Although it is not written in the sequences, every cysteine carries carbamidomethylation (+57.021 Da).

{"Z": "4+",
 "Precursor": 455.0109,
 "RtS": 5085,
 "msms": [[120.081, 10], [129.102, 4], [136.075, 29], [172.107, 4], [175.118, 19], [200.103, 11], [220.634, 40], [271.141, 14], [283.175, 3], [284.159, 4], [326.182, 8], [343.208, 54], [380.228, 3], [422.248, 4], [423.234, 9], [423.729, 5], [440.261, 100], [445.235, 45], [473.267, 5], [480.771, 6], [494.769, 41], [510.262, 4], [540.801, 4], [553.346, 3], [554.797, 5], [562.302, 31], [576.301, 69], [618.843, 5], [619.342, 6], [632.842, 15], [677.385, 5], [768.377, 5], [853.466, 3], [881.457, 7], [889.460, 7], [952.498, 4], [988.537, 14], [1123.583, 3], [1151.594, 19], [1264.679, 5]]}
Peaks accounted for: 175.118: y1 +R; 343.208: y3 +PA; 172.107: y3++; 440.261: y4 +P; 220.634: y4++; 553.346: y5 +L; 200.103: b2 +[Carbamyl]-GV; 271.141: b3 +A; 677.385: b6 +LHR; 889.460: b8 +PD; 445.235: b8++; 988.537: b9 +V; 494.769: b9++; 1151.594: b10 +Y; 576.301: b10++; 1264.679: b11 +L; 632.842: b11++; 326.182: y3-NH3; 422.248: y4-H2O; 423.234: y4-NH3; 136.075: Imm-Y
Ranked matches:
1. [Carbamyl]-GVALHRPDVYLLPPAR | high, 90%
PTMs: carbamylation on the N-terminus | Formula: C83H133N25O21 | Theoretical neutral mass: 1816.0108 Da | Precursor neutral mass: 1816.014 Da | Stretches of unproven order: G1-V2, L4-R6, P7-D8, P14-A15

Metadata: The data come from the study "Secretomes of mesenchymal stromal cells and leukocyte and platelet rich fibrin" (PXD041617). Sample species: Homo sapiens. The protein sample was treated with trypsin for digestion. Fragment spectra were generated by HCD and measured on LTQ Orbitrap Elite.